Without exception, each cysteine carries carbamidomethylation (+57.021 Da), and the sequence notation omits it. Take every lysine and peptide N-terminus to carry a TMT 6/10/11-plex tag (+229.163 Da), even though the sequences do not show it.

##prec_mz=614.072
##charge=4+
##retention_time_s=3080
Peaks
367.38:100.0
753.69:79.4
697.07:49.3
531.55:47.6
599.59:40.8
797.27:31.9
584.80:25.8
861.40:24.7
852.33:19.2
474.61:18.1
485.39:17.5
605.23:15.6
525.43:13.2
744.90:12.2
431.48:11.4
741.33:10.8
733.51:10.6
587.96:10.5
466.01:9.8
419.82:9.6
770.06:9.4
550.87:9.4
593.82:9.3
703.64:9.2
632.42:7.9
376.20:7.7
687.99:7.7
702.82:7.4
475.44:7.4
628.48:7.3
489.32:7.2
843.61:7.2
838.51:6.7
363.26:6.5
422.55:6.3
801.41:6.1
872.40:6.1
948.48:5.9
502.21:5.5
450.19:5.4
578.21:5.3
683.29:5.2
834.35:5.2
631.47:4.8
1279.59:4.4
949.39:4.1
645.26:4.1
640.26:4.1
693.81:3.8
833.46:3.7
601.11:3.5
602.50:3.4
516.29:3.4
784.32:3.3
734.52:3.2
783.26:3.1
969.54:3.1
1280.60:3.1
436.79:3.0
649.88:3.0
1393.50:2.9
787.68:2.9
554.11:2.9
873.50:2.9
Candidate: SYFSSFTDDIISQPM[Oxidation]LK, firm
Modified residues: oxidation on M15 | Matched intensity: 63% | Cleavages seen: 8 of 16 | Source protein: Mitochondrial import receptor subunit TOM70 (TOMM70, O94826) | Taxon: Homo sapiens | Precursor neutral mass: 2452.259 Da | Order not fixed by the main ion series: S1-S5, F6-T7, I11-S12, P14-M15
Ions assigned: y(1) at 376.20 | y(2) at 489.32 | y(4) at 733.51 | y(4)++ at 367.38 | y(5)++ at 431.48 | y(7)++ at 531.55 | y(8)++ at 587.96 | y(10)++ at 702.82 | b(5) at 801.41 | b(7)++ at 525.43 | b(9) at 1279.59 | b(9)++ at 640.26 | b(10)++ at 697.07 | b(12)++ at 797.27 | a(3) at 599.59 | y(6)++ or b(6)++ at 474.61 | y(11)++ or b(11)++ at 753.69 | b(13)-H2O++ or b(13)-NH3++ at 852.33 | y(5) or b(13)++ at 861.40 | y(4) M+1 at 734.52 | b(9) M+1 at 1280.60

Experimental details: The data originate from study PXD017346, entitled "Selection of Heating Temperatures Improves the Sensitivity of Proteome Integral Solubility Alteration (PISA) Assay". Sample source (organism): Homo sapiens. Proteins were digested with trypsin. For these measurements the instrument was Orbitrap Fusion and fragmentation was done by CID. MS2 resolution: low (0.5 m/z tolerance).